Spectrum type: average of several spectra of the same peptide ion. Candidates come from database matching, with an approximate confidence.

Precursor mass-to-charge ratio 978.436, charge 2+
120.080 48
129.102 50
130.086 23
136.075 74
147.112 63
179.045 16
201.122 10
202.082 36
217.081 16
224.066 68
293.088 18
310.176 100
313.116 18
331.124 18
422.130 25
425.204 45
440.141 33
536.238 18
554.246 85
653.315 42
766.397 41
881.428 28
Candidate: QNSELNNM(ox)QDLVEDYK (90%)
Mods: oxidation on M8
Explained intensity: 75%
Protein: Keratin, type II cytoskeletal 2 epidermal (KRT2, P35908)
Residues: 250-265
Organism: Homo sapiens
Order not shown by the fragments: Q1-Q9
Fragment assignments:
y1: 147.112
y2: 310.176
y3: 425.204
y4: 554.246
y5: 653.315
y6: 766.397
y7: 881.428
y1-18: 129.102
y1-17: 130.086
y4-18: 536.238
b3-17: 313.116
int. NS: 202.082
int. SE: 217.081
int. NSE: 331.124
Y immonium: 136.075

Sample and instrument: In terms of species, the sample is from Homo sapiens. Fragmentation used: HCD.